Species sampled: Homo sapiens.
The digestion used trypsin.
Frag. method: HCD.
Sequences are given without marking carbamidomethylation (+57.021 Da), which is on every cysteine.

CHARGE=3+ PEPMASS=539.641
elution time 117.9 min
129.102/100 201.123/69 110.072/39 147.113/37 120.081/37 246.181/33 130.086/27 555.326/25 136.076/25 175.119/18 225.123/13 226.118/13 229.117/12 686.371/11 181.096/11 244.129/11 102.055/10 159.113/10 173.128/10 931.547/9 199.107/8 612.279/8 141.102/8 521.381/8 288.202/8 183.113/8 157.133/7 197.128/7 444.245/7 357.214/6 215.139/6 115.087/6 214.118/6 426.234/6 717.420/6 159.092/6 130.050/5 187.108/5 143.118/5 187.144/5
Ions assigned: {"129.102": "y1-H2O", "130.086": "y1-NH3", "147.113": "y1", "226.118": "b2-H2O", "244.129": "b2", "246.181": "y2", "357.214": "internal LDK", "717.420": "y6", "931.547": "y8"}
Leading candidate: [Carbamyl]-SLSNKLTLDKLDVK
Match probability: 0.90
Other possibilities: nothing close
Chemical formula: C70H125N19O24 | Calculated monoisotopic mass: 1615.9145 Da | Neutral mass: 1615.901 Da | Order not shown by the fragments: S1-L2, S3-L6, T7-L8, D9-D12